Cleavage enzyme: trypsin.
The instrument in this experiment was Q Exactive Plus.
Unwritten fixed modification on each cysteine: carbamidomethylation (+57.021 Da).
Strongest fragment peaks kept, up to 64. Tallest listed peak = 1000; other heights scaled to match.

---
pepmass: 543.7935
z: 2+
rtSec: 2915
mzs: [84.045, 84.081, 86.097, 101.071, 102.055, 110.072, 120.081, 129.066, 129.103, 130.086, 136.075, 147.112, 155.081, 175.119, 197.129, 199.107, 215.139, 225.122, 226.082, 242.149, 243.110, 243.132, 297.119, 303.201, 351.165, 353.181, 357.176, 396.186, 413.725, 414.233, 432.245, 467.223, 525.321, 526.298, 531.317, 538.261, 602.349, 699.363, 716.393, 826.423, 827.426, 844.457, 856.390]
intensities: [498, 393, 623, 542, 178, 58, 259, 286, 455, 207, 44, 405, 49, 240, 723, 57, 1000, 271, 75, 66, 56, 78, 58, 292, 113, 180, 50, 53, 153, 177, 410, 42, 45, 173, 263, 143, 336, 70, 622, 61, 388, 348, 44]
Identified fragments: 147.112 [y1]; 303.201 [y3]; 432.245 [y4]; 531.317 [y5]; 602.349 [y6]; 716.393 [y7]; 844.457 [y8]; 243.132 [b2]; 129.103 [y1-H2O]; 130.086 [y1-NH3]; 414.233 [y4-H2O]; 699.363 [y7-NH3]; 827.426 [y8-NH3]; 225.122 [b2-H2O]; 353.181 [b3-H2O]; 467.223 [b4-H2O]; 538.261 [b5-H2O]; 102.055 [a1]; 215.139 [a2]; 242.149 [IQ internal]; 243.110 [QN internal]; 357.176 [AVQ[+0.9840]G internal]; 84.045 [imm E-H2O]; 84.081 [imm K-NH3]; 86.097 [imm L/I]; 101.071 [imm Q]
Possible identities:
1. EIQNAVQ[+0.9840]GVK [99%]
PTMs: deamidation on Q7
Bonds covered: 7 of 9
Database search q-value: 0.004
Observed mass: 1085.572 Da
Residues whose order the peaks leave open: E1-I2, G8-V9